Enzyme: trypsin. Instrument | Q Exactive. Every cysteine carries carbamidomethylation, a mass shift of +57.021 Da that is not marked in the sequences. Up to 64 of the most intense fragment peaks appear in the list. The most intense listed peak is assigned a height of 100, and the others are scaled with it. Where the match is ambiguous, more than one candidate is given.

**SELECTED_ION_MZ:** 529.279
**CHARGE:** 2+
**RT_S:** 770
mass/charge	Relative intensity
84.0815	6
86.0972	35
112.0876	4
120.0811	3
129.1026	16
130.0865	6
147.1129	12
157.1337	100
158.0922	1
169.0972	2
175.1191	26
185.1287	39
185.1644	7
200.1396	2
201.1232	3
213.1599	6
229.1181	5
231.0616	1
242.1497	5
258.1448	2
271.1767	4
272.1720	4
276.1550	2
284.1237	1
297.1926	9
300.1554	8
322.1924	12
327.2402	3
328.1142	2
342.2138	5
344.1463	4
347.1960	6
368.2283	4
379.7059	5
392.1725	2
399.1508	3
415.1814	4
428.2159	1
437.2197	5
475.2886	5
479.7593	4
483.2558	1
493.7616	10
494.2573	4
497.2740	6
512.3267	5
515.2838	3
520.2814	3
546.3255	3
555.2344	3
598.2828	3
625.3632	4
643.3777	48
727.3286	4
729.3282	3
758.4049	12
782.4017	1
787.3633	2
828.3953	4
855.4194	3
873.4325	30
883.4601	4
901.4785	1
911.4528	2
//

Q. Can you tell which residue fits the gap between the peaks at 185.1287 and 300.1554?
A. The gap comes to 115.0267. The residue that fits is aspartate (D), residue mass 115.0269.

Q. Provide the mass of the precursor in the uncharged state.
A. 1056.543 Da, found by subtracting 1.00728 from the m/z and multiplying the difference by 2.

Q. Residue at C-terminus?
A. That is lysine (K).

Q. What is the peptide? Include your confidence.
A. ALDDPAKAEK
Estimated confidence: confident, 99%

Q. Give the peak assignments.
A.
ion	m/z
y1	147.11
y2	276.16
y3	347.20
y4	475.29
y5	546.33
y6	643.38
y6^2	322.19
y7	758.40
y7^2	379.71
y8	873.43
y8^2	437.22
y9^2	493.76
b2	185.13
b3	300.16
b4	415.18
b8	782.40
b9	911.45
y1-H2O	129.10
y1-NH3	130.09
y2-H2O	258.14
y6-H2O	625.36
y8-H2O	855.42
y8-H2O^2	428.22
a2	157.13
PA internal	169.10
AK internal	200.14
LD-CO internal	201.12
LD internal	229.12
DD internal	231.06
AKA internal	271.18
DPA internal	284.12
PAK internal	297.19
DDP internal	328.11
LDD internal	344.15
PAKA internal	368.23
DDPA internal	399.15
PAKAE internal	497.27
imm(K-NH3)	84.08
imm(L/I)	86.10

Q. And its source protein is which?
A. ABC transporter, substrate-binding protein (FRAAL1556, Q0RQG3), residues 248 to 257.

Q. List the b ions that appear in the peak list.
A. b2, b3, b4, b8 and b9.

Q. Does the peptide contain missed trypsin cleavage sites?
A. Missed cleavages: 1; C-terminal to K7.

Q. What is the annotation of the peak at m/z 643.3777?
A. m/z 643.3777 is labelled y6, which refers to the last 6 residues (PAKAEK), charge 1+.